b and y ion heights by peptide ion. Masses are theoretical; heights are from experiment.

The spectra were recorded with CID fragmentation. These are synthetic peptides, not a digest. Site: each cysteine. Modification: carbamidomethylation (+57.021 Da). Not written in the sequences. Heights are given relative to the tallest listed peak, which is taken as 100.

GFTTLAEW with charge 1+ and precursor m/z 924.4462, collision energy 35
306.145 = 1.00 <b3>
405.177 = 2.00 <y3>
518.261 = 4.00 <y4>
520.277 = 16.00 <b5>
591.314 = 29.00 <b6>
619.309 = 7.00 <y5>
720.356 = 100.00 <y6>
867.425 = 4.00 <y7>

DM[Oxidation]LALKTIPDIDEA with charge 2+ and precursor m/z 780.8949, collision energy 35
334.124 = 4.00 <y3>
447.209 = 3.00 <y4>
560.275 = 9.00 <b5>
614.336 = 2.00 <b11²⁺>
659.288 = 100.00 <y6>
671.850 = 5.00 <b12²⁺>
688.370 = 3.00 <b6>
736.371 = 18.01 <b13²⁺>
772.372 = 2.00 <y7>
789.417 = 3.00 <b7>
873.420 = 4.00 <y8>
902.502 = 93.99 <b8>
999.554 = 2.00 <b9>
1001.515 = 7.00 <y9>
1114.599 = 6.00 <y10>
1227.665 = 17.00 <b11>
1342.692 = 5.00 <b12>

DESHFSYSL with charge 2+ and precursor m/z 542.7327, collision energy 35
219.134 = 56.01 <y2>
245.077 = 9.00 <b2>
332.109 = 1.00 <b3>
382.197 = 17.00 <y3>
420.698 = 1.00 <y7²⁺>
433.669 = 5.00 <b7²⁺>
469.229 = 11.00 <y4>
477.185 = 81.98 <b8²⁺>
485.219 = 6.00 <y8²⁺>
616.298 = 13.00 <y5>
703.268 = 26.00 <b6>
753.357 = 2.00 <y6>
840.389 = 18.01 <y7>
866.332 = 100.00 <b7>
953.364 = 93.99 <b8>

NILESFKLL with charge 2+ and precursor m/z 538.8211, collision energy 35
228.134 = 22.00 <b2>
245.186 = 14.00 <y2>
341.218 = 17.00 <b3>
373.281 = 7.00 <y3>
416.732 = 7.00 <b7²⁺>
425.258 = 9.00 <y7²⁺>
470.261 = 11.00 <b4>
473.274 = 26.00 <b8²⁺>
481.800 = 6.00 <y8²⁺>
520.349 = 23.00 <y4>
557.293 = 4.00 <b5>
607.381 = 18.99 <y5>
704.361 = 10.00 <b6>
736.424 = 37.99 <y6>
832.456 = 29.00 <b7>
849.508 = 100.00 <y7>
945.540 = 38.99 <b8>

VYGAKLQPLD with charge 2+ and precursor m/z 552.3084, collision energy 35
247.129 = 3.00 <y2>
263.139 = 20.00 <b2>
320.160 = 4.00 <b3>
344.182 = 64.01 <y3>
380.721 = 1.00 <b7²⁺>
391.198 = 6.00 <b4>
392.732 = 2.00 <y7²⁺>
421.243 = 2.00 <y8²⁺>
429.248 = 24.00 <b8²⁺>
472.240 = 62.01 <y4>
485.790 = 85.01 <b9²⁺>
502.774 = 11.00 <y9²⁺>
519.293 = 5.00 <b5>
585.324 = 3.00 <y5>
632.377 = 6.00 <b6>
713.419 = 8.00 <y6>
760.435 = 100.00 <b7>
784.456 = 4.00 <y7>
841.478 = 83.01 <y8>
857.488 = 1.00 <b8>
970.572 = 1.00 <b9>
1004.541 = 4.00 <y9>

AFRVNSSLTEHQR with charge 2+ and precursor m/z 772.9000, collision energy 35
303.178 = 7.50 <y2>
375.214 = 13.75 <b3>
435.725 = 3.75 <y7²⁺>
440.236 = 73.73 <y3>
474.282 = 5.00 <b4>
479.241 = 3.75 <y8²⁺>
536.263 = 2.50 <y9²⁺>
569.279 = 11.25 <y4>
585.797 = 2.50 <y10²⁺>
588.325 = 7.50 <b5>
621.815 = 12.50 <b11²⁺>
663.847 = 11.25 <y11²⁺>
670.327 = 20.00 <y5>
675.357 = 6.25 <b6>
685.844 = 26.25 <b12²⁺>
737.381 = 10.00 <y12²⁺>
762.389 = 7.50 <b7>
783.411 = 10.00 <y6>
870.443 = 21.25 <y7>
875.473 = 11.25 <b8>
957.475 = 21.25 <y8>
976.521 = 11.25 <b9>
1071.518 = 35.01 <y9>
1105.564 = 100.00 <b10>
1170.586 = 43.75 <y10>
1242.623 = 25.00 <b11>
1370.681 = 30.00 <b12>

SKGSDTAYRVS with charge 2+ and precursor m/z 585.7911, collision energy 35
216.134 = 12.00 <b2>
238.111 = 2.00 <b5²⁺>
273.156 = 2.00 <b3>
360.188 = 3.00 <b4>
361.219 = 7.00 <y3>
475.215 = 24.00 <b5>
478.228 = 1.00 <y9²⁺>
483.736 = 23.00 <b9²⁺>
524.283 = 29.00 <y4>
533.270 = 24.00 <b10²⁺>
542.275 = 21.00 <y10²⁺>
576.262 = 40.99 <b6>
595.320 = 12.00 <y5>
647.299 = 4.00 <b7>
696.367 = 37.99 <y6>
810.363 = 5.00 <b8>
811.394 = 15.00 <y7>
898.427 = 14.00 <y8>
955.448 = 100.00 <y9>
966.464 = 2.00 <b9>

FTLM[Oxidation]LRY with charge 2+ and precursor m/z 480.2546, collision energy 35
182.081 = 14.00 <y1>
249.123 = 30.00 <b2>
299.655 = 4.00 <y4²⁺>
338.182 = 14.00 <y2>
356.197 = 40.99 <y5²⁺>
362.207 = 3.00 <b3>
389.718 = 41.99 <b6²⁺>
406.720 = 7.00 <y6²⁺>
451.266 = 32.01 <y3>
509.243 = 9.00 <b4>
598.302 = 35.01 <y4>
622.327 = 3.00 <b5>
711.386 = 100.00 <y5>
778.428 = 28.00 <b6>
812.433 = 12.00 <y6>